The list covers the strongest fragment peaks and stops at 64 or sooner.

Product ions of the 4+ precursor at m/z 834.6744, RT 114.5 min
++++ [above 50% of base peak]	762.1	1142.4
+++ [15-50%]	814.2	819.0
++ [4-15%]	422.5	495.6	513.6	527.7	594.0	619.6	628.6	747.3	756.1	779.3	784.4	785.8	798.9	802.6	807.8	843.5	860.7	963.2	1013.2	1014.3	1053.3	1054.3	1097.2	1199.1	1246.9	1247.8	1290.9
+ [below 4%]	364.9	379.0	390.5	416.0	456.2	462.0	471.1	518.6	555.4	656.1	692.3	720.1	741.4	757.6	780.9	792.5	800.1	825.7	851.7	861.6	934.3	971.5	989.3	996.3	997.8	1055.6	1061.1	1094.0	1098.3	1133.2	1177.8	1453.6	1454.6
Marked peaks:
mz,ion
784.4,y6+
996.3,y8+
1097.2,y9+
1453.6,y13+
934.3,y15++
963.2,y16++
1013.2,y17++
1142.4,y19++
762.1,y19+++
1246.9,y21++
756.1,b4+
1053.3,b7+
527.7,b7++
1054.3,b7+ M+1
1098.3,y9+ M+1
1454.6,y13+ M+1
Suggested sequence: [+229.1629]-EM[+15.9949]LHSPLPC[+57.0215]TGGK[+229.1629]PSGDTPDVFISYR
Match confidence: high
PTMs: a TMT 6/10/11-plex tag on the N-terminus, oxidation on M2, carbamidomethylation on C9 and a TMT 6/10/11-plex tag on K13
Chemical formula: C141[13C]8H233N35[15N]2O45S2
Monoisotopic mass: 3334.6732 Da
Backbone bonds with an ion: 10 of 25
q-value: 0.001
Protein match: NAD(+) hydrolase SARM1 (SARM1, Q6SZW1)
Residues: 544-569
Protein's organism: Homo sapiens
Observed mass: 3334.668 Da

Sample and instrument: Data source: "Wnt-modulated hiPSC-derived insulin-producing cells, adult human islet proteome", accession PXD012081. Sample: Homo sapiens. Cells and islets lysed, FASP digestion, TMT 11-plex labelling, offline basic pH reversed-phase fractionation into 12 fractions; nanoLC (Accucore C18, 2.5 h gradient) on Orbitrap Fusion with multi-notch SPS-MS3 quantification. Sample details: run type: fraction series; material: hiPSC-derived pancreatic endocrine cells and adult pancreatic islets (mixed in TMT pool); extract: basic pH reversed-phase peptide fraction. Protease used: trypsin. Setup: Orbitrap Fusion, CID. Low-resolution MS/MS; allow 0.5 m/z on fragment masses.